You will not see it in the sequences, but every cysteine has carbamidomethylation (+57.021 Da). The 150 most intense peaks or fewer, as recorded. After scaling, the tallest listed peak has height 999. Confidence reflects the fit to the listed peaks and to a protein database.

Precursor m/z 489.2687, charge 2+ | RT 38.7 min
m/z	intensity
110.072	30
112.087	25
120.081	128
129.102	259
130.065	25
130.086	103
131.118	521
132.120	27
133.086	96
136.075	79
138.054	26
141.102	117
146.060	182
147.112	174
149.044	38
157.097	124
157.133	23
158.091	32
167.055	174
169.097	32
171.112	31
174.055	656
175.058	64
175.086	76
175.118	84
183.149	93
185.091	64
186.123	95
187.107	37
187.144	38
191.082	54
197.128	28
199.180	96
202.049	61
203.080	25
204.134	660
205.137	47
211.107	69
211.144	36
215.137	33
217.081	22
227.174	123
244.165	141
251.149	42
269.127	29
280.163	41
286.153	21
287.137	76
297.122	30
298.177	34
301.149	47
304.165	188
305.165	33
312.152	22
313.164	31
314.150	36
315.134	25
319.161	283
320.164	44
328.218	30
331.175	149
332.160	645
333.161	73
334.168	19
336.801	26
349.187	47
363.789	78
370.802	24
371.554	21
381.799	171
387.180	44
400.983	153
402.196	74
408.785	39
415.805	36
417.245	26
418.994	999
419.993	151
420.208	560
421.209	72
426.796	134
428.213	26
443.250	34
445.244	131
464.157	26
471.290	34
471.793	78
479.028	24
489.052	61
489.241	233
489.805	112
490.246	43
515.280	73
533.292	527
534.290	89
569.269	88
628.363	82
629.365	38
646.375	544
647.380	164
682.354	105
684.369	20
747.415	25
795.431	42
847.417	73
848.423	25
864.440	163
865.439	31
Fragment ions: y1-H2O 129.102; y1-NH3 130.086; y1 147.112; y2-H2O 186.123; y2-NH3 187.107; int(LT-CO) 187.144; int(LT-H2O) 197.128; int(IL-CO) 199.180; y2 204.134; y2 iso1 205.137; int(LT) 215.137; int(TD) 217.081; int(IL) 227.174; y3-H2O 301.149; a2 304.165; a2 iso1 305.165; b2-H2O 314.150; y3 319.161; y3 iso1 320.164; b2 332.160; b2 iso1 333.161; y4-H2O 402.196; a3 417.245; y4 420.208; y4 iso1 421.209; int(ILTD) 443.250; b3 445.244; y5-H2O 515.280; y5 533.292; y5 iso1 534.290; y6-H2O 628.363; y6-H2O iso1 629.365; y6 646.375; y6 iso1 647.380; y7-NH3 847.417; y7-NH3 iso1 848.423; y7 864.440; y7 iso1 865.439
First choice: LW(+31.99)ILTDGK [0.90]
Modified residues: dioxidation on W2
Formula: C45H72N10O14
Calculated mass: 976.5229 Da
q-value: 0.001

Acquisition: The peptides result from digestion with trypsin. Instrument used: Q Exactive. Fragmentation used: HCD.